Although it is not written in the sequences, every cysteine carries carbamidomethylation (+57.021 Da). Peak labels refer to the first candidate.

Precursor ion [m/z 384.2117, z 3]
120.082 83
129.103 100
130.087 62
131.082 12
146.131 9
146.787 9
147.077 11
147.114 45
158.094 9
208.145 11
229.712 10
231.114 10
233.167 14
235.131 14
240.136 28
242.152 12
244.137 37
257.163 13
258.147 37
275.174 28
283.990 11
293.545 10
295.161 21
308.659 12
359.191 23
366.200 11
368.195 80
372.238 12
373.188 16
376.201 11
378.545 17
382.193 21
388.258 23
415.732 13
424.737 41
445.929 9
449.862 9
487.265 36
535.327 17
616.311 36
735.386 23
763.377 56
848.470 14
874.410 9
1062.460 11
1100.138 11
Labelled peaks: 147.11: y1, 275.17: y2, 388.26: y3, 535.33: y4, 372.24: b3, 487.27: b4, 244.14: b4++, 616.31: b5, 308.66: b5++, 763.38: b6, 382.19: b6++, 129.10: y1-H2O, 130.09: y1-NH3, 257.16: y2-H2O, 258.15: y2-NH3, 235.13: b4-H2O++, 373.19: b6-H2O++, 735.39: a6, 242.15: int(LQ), 120.08: immonium F
First choice: RKSDEFLQK (confidence 0.99)
Formula: C50H83N15O16; Monoisotopic mass: 1149.6142 Da; Mass error: -0.8 ppm; Matched intensity: 62%; Cleavages seen: 6 of 8; Source protein: Transcription regulator protein BACH1-like isoform X1 (LOC113496751, A0A7E5VU76); Organism: Trichoplusia ni; Observed mass: 1149.613 Da; Stretches of unproven order: R1-S3

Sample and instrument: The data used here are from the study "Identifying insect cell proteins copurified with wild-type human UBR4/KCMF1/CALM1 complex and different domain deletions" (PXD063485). Origin (species): Trichoplusia ni. Enzymatic digestion was performed using trypsin. Instrument = Orbitrap Exploris 480; fragmentation = HCD.